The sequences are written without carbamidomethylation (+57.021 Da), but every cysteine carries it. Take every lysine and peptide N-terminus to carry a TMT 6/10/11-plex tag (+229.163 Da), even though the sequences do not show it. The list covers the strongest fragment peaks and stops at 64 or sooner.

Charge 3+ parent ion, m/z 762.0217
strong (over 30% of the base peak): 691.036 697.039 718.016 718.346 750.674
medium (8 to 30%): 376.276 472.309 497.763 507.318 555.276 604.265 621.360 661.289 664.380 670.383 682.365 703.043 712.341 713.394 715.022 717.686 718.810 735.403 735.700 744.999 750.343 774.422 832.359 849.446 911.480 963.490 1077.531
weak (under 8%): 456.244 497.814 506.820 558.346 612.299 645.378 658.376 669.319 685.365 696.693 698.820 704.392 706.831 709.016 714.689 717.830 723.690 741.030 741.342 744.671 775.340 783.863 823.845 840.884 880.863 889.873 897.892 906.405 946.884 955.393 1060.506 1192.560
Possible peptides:
1) TNISEHT(+79.97)DNNNNNMK | secure, 99%
Chemical formula: C83[13C]8H149N26[15N]2O36PS | Explained intensity: 26% | Bonds covered: 12 of 14 | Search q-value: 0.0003 | Protein: Uncharacterized protein (PF3D7_1313800, C0H5B3) | Position in protein: 844-858 | Protein's organism: Plasmodium falciparum | Precursor neutral mass: 2283.043 Da
What each peak is: 376.276 y1 | 456.244 b6^2 | 497.763 b7-H3PO4^2 | 507.318 y2 | 555.276 b8-H3PO4^2 | 558.346 b3 | 604.265 b8^2 | 612.299 b9-H3PO4^2 | 621.360 y3 | 645.378 b4 | 661.289 b9^2 | 669.319 b10-H3PO4^2 | 706.831 y10-H3PO4^2 | 735.403 y4 | 774.422 b5 | 823.845 b12-NH3^2 | 849.446 y5 | 880.863 b13-NH3^2 | 911.480 b6 | 963.490 y6 | 1060.506 y7-NH3 | 1077.531 y7 | 1192.560 y8

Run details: Source species: Plasmodium falciparum 3D7. Conditions of this sample: strain: 3D7 DiCre PP7-HA:loxP; material: schizonts (saponin-lysed parasite pellet); medium: RPMI 1640 with Albumax II in human erythrocytes; extract: SMOAC phosphopeptide enrichment, basic reversed-phase fractionation; tmt channels: vehicle (DMSO) vs rapamycin-induced PP7 disruption, 5 each; fraction: fraction 4. Proteolysis was carried out with trypsin. Fragmentation was carried out by CID, with Orbitrap Eclipse as the instrument.